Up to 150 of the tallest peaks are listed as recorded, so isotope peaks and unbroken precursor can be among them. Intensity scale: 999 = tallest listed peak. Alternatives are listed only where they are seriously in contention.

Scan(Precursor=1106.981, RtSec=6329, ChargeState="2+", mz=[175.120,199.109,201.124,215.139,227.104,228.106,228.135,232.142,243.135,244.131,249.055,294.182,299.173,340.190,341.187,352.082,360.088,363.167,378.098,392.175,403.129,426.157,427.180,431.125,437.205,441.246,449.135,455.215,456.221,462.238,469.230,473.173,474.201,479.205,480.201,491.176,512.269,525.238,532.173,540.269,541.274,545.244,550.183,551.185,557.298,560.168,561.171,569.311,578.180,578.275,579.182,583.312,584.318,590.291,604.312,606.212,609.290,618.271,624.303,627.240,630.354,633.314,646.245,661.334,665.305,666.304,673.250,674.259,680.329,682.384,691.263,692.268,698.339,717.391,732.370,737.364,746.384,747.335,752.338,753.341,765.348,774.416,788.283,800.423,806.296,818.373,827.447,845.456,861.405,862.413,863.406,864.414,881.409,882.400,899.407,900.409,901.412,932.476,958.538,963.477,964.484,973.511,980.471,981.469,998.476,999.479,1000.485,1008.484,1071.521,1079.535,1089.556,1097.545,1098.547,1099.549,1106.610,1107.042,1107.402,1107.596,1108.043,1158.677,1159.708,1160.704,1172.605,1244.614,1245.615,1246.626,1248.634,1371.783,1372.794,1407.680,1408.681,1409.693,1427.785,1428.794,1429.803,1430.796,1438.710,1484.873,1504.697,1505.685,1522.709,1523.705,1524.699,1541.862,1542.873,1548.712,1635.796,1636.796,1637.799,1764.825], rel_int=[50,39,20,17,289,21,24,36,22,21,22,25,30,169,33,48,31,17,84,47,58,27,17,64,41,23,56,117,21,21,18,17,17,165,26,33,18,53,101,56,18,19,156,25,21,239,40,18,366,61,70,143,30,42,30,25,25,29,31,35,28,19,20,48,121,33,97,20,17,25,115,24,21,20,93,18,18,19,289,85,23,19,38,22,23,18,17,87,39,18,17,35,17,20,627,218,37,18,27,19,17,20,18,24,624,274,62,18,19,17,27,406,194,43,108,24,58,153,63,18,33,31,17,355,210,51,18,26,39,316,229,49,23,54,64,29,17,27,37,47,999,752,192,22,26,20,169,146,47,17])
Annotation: 175.120 is y1, 199.109 is int. PE-28, 215.139 is int. EL-28, 227.104 is int. PE, 228.106 is int. PE iso1, 232.142 is y2, 243.135 is int. EL, 249.055 is int. C(triox)P, 340.190 is int. PEL, 352.082 is b3, 360.088 is int. C(triox)PE-18, 378.098 is int. C(triox)PE, 392.175 is y3, 431.125 is b4-18, 449.135 is b4, 455.215 is int. PELD, 456.221 is int. PELD iso1, 479.205 is y4, 525.238 is int. DYFV, 540.269 is y10-18^2+, 550.183 is a5, 551.185 is a5 iso1, 560.168 is b5-18, 561.171 is b5-18 iso1, 578.180 is b5, 578.275 is y5, 579.182 is b5 iso1, 665.305 is y6, 666.304 is y6 iso1, 673.250 is b6-18, 674.259 is b6-18 iso1, 691.263 is b6, 692.268 is b6 iso1, 752.338 is y7, 753.341 is y7 iso1, 765.348 is int. PELDYF, 788.283 is b7-18, 806.296 is b7, 899.407 is y8, 900.409 is y8 iso1, 901.412 is y8 iso2, 980.471 is y9-18, 998.476 is y9, 999.479 is y9 iso1, 1000.485 is y9 iso2, 1079.535 is y10-18, 1097.545 is y10, 1098.547 is y10 iso1, 1099.549 is y10 iso2, 1244.614 is y11, 1245.615 is y11 iso1, 1246.626 is y11 iso2, 1407.680 is y12, 1408.681 is y12 iso1, 1409.693 is y12 iso2, 1504.697 is y13-18, 1505.685 is y13-17, 1522.709 is y13, 1523.705 is y13 iso1, 1524.699 is y13 iso2, 1635.796 is y14, 1636.796 is y14 iso1, 1637.799 is y14 iso2, 1764.825 is y15
Candidates: {"EAC(triox)PELDYFVVFSSVSC(cam)GR": "85%"}
Modified residues: trioxidation on C3 and carbamidomethylation on C17
Calculated monoisotopic mass: 2211.9453 Da
Cleavages seen: 16 of 18
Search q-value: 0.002
Protein: Fatty acid synthase (FASN, P49327)
Protein's organism: Homo sapiens

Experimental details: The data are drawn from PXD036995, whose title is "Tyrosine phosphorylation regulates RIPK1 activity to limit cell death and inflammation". Derived from Homo sapiens. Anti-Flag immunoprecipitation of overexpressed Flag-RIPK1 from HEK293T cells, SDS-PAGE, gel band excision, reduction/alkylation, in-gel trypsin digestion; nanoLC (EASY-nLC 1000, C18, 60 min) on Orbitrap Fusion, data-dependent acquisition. Experimental condition: strain: HEK293T; material: cells; genotype: overexpression of Flag-tagged human RIPK1; treatment: anti-Flag pull-down of Flag-RIPK1; extract: anti-Flag immunoprecipitate, in-gel tryptic digest. Digestion: trypsin. The peptide ions were fragmented by HCD; the mass spectrometer was Orbitrap Fusion.